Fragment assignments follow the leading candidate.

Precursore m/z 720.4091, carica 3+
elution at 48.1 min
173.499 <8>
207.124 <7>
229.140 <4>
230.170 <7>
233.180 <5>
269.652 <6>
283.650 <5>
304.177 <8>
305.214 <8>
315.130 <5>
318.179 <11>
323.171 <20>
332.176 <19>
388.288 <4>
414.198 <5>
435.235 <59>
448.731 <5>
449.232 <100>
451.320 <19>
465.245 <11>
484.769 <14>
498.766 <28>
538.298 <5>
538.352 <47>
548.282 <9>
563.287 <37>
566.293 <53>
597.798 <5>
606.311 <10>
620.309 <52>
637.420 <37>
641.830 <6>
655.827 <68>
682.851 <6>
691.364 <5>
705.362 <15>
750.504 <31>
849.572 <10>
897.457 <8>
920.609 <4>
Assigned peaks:
| m/z | ion |
|---|---|
| 451.320 | y1 +K[TMTpro] |
| 538.352 | y2 +S |
| 637.420 | y3 +V |
| 750.504 | y4 +I |
| 849.572 | y5 +V |
| 920.609 | y6 +A |
| 465.245 | b1 +[TMTpro]-C[Carbamidomethyl] |
| 566.293 | b2 +T |
| 897.457 | b5 +PPH |
| 449.232 | b5^2 |
| 498.766 | b6^2 +V |
| 563.287 | b7^2 +E |
| 620.309 | b8^2 +N |
| 655.827 | b9^2 +A |
| 705.362 | b10^2 +V |
| 548.282 | b2-H2O |
| 538.298 | a2 |
| 315.130 | int(ENA) |
| 414.198 | int(VENA) |
| 305.214 | cleaved tag |
Putative IDs:
- [TMTpro]-C[Carbamidomethyl]TPPHVENAVIVSK[TMTpro]: 99%
PTMs: a TMTpro tag on the N-terminus, carbamidomethylation on C1 and a TMTpro tag on K14; Formula: C83[13C]14H161N21[15N]4O27S; Precursor mass error: -0.5 ppm; Matched intensity: 72%; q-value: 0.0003; Residues the ladder does not order: P3-H5

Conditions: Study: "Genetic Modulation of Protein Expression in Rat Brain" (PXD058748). The biological material was derived from Rattus norvegicus. Recorded for this sample: material: whole brain. Proteolysis was carried out with trypsin. Fragment spectra were generated by HCD and measured on Orbitrap Fusion.